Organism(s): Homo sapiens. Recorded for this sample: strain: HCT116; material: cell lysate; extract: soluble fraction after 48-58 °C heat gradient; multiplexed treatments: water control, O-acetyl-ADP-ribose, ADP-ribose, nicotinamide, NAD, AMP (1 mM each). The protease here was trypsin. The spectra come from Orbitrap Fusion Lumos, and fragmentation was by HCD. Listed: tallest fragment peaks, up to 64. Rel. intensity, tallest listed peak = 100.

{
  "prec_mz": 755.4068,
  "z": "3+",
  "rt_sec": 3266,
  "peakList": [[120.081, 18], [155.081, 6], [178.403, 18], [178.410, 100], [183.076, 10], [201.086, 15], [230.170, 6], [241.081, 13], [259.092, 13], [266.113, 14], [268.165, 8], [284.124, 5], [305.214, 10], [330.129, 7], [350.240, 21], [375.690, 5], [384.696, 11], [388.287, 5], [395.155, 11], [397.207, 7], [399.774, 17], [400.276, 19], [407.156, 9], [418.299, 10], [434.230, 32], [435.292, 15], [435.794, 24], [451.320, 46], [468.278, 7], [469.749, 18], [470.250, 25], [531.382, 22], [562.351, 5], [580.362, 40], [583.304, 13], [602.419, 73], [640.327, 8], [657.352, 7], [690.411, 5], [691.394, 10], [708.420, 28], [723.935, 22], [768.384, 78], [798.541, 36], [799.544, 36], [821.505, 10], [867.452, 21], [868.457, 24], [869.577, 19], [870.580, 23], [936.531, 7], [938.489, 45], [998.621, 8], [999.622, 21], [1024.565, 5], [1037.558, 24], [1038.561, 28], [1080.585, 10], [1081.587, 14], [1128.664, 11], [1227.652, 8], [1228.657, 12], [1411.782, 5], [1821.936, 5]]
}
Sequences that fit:
  [+304.2071]-YDGQVAVFGSDLQEK[+304.2071] [0.99]
PTMs: a TMTpro tag on the N-terminus and a TMTpro tag on K15; Elemental formula: C89[13C]14H160N20[15N]4O32; Theoretical neutral mass: 2263.1982 Da; Matched intensity: 36%; Cleavages seen: 13 of 14; Protein's organism: Homo sapiens; Measured neutral mass: 2263.199 Da; Stretches of unproven order: G9-S10
Annotation: 120.081 immonium F | 305.214 tag ion | 407.156 int. FGSD | 451.320 y1 | 468.278 b1 | 562.351 y2-18 | 580.362 y2 | 583.304 b2 | 640.327 b3 | 690.411 y3-18 | 691.394 y3-17 | 708.420 y3 | 768.384 b4 | 821.505 y4 | 867.452 b5 | 936.531 y5 | 938.489 b6 | 1037.558 b7 | 1038.561 b7 M+1 | 1080.585 y7 | 1227.652 y8